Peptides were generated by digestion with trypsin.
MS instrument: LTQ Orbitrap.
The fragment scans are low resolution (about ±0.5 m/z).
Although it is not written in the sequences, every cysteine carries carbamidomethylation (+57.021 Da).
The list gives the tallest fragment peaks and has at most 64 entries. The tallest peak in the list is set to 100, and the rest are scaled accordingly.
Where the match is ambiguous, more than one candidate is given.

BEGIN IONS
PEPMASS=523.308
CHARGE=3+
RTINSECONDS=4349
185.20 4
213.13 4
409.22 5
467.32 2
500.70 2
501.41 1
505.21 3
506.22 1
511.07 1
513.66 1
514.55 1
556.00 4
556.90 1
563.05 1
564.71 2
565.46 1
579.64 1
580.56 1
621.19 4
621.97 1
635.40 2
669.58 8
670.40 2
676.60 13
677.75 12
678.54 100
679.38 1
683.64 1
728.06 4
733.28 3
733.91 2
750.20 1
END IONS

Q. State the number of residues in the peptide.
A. Length: 13 residues.

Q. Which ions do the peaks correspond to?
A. 185.20: a2, 213.13: b2, 409.22: y3, 467.32: b8^2, 505.21: y4-NH3, 506.22: y4-NH3 iso1, 556.00: y9-H2O^2, 621.19: y10^2, 635.40: y5, 669.58: y11-H2O^2, 678.54: y11^2, 728.06: y12^2

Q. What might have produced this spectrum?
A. LVNLQHLDLLNNR[+6.0201], 99%

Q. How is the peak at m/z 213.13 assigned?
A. The annotation at m/z 213.13 is b2, which stands for the first 2 residues (LV), charge 1+.